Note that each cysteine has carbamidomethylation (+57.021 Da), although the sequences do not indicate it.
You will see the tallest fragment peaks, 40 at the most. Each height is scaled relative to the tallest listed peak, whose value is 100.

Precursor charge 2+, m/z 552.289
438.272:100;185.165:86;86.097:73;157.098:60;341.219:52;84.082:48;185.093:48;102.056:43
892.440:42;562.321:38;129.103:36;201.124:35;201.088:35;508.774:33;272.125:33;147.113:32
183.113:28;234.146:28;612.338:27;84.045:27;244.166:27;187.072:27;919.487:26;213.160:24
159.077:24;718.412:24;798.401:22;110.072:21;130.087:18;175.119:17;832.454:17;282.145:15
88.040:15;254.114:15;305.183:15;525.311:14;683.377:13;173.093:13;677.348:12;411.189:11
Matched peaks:
mz,ion
86.097,imm(L/I)
157.098,a2
84.082,imm(K-NH3)
185.093,b2
562.321,y6
129.103,y1-H2O
508.774,y11++
272.125,b3
147.113,y1
234.146,y2
919.487,y10
718.412,y8
130.087,y1-NH3
832.454,y9
254.114,b3-H2O
305.183,y3
Interpretation: SPSNGVGSLASK
Confidence: 0.99
Mods: none; Elemental formula: C45H78N14O18; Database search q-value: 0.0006; Neutral mass: 1102.563 Da; Order taken from the database: G5-V6, G7-L9

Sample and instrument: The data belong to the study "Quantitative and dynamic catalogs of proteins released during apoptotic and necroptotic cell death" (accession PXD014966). The material is from Homo sapiens. Experimental condition: time: 7 h; method: label-free. The protein sample was treated with trypsin for digestion. Method used for fragmentation: HCD.